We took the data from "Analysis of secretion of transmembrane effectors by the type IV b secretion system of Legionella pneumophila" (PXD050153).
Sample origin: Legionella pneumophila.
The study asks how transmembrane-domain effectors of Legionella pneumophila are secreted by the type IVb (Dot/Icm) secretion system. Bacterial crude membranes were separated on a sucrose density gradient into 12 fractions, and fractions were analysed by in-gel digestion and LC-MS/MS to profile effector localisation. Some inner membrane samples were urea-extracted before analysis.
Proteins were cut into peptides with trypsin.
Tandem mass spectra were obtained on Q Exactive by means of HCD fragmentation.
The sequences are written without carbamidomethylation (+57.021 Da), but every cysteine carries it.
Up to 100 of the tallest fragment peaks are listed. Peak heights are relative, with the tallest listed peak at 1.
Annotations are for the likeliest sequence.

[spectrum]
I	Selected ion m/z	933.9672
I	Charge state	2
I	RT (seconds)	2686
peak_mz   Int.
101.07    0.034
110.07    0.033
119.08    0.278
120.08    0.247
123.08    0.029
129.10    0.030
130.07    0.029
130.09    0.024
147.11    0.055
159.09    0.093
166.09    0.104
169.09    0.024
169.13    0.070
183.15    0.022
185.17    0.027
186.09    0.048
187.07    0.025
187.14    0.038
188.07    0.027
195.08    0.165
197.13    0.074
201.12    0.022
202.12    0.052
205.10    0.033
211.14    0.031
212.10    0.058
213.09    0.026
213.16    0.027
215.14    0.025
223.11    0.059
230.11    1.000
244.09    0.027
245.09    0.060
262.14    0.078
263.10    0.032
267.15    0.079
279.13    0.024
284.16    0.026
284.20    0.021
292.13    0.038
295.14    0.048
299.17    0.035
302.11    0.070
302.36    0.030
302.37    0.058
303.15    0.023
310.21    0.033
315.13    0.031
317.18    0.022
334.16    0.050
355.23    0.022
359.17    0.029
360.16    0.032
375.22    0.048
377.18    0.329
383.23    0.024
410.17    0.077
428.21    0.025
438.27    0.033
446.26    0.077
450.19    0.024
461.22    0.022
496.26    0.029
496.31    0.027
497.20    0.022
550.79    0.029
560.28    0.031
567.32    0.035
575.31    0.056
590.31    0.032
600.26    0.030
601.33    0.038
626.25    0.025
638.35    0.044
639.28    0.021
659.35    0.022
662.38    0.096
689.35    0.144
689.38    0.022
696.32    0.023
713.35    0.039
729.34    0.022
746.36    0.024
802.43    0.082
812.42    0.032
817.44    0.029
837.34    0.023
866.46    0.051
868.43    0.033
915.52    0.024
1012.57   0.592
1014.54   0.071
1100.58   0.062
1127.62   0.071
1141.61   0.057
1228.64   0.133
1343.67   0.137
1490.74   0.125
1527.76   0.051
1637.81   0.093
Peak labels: 101.07 imm. Q, 120.08 imm. F, 129.10 y1-H2O, 130.09 y1-NH3, 147.11 y1, 183.15 PL-CO internal, 202.12 a2, 211.14 PL internal, 212.10 b2-H2O, 213.09 b2-NH3, 230.11 b2, 244.09 NE internal, 262.14 y2, 263.10 FD internal, 267.15 FF-CO internal, 295.14 FF internal, 315.13 NEA internal, 359.17 b3-H2O, 360.16 b3-NH3, 375.22 y3, 377.18 b3, 410.17 FFD internal, 428.21 LNEA internal, 438.27 PLLN internal, 446.26 y4, 497.20 FFDS internal, 567.32 PLLNE internal, 575.31 y5, 638.35 PLLNEA internal, 639.28 b5, 689.35 y6, 802.43 y7, 837.34 b7-H2O, 915.52 y8, 1012.57 y9, 1141.61 y10, 1228.64 y11, 1343.67 y12, 1490.74 y13, 1637.81 y14
Likeliest peptide: TQFFDSEPLLNEALDK (confidence 0.99)
Modified residues: none
Calculated mass: 1865.9047 Da
Mass error: +8.1 ppm
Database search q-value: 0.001
Neutral mass: 1865.920 Da